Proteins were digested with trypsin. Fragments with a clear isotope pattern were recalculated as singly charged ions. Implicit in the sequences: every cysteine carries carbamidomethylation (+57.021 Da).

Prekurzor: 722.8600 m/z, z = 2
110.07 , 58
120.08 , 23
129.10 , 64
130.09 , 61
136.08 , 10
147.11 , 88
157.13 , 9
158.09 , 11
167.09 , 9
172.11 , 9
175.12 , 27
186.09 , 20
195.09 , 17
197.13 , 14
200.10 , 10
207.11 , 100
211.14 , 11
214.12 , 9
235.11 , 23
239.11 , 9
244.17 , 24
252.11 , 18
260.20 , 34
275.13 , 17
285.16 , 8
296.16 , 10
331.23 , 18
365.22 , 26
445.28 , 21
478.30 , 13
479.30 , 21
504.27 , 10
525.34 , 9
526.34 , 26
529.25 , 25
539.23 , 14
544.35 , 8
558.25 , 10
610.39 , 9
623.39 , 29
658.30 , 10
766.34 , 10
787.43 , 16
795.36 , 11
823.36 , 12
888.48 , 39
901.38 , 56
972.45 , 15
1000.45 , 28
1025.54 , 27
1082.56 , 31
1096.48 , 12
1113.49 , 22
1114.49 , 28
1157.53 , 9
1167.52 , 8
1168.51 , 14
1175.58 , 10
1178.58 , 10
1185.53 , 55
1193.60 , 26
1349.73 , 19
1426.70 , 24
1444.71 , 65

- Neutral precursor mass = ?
  A neutral mass of 1443.705 Da follows from (m/z − 1.00728) × 2.

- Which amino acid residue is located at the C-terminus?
  The residue is lysine (K).

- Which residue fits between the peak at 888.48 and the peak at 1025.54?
  Gap of 137.06 observed, consistent with residue mass 137.06 for histidine (H).

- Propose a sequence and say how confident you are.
  SFQGHTNEVNAIK, probability 0.99

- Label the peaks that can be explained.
  147.11 is y1; 260.20 is y2; 331.23 is y3; 445.28 is y4; 544.35 is y5; 787.43 is y7; 888.48 is y8; 1025.54 is y9; 1082.56 is y10; 235.11 is b2; 658.30 is b6; 901.38 is b8; 1000.45 is b9; 1114.49 is b10; 1185.53 is b11; 129.10 is y1-H2O; 130.09 is y1-NH3; 504.27 is y9-H2O 2+; 1193.60 is y11-NH3; 1096.48 is b10-H2O; 1167.52 is b11-H2O; 1168.51 is b11-NH3; 207.11 is a2; 972.45 is a9; 1157.53 is a11; 158.09 is internal QG-CO; 167.09 is internal GH-CO; 186.09 is internal QG; 195.09 is internal GH; 214.12 is internal VN; 239.11 is internal HT; 285.16 is internal VNA; 110.07 is H immonium; 120.08 is F immonium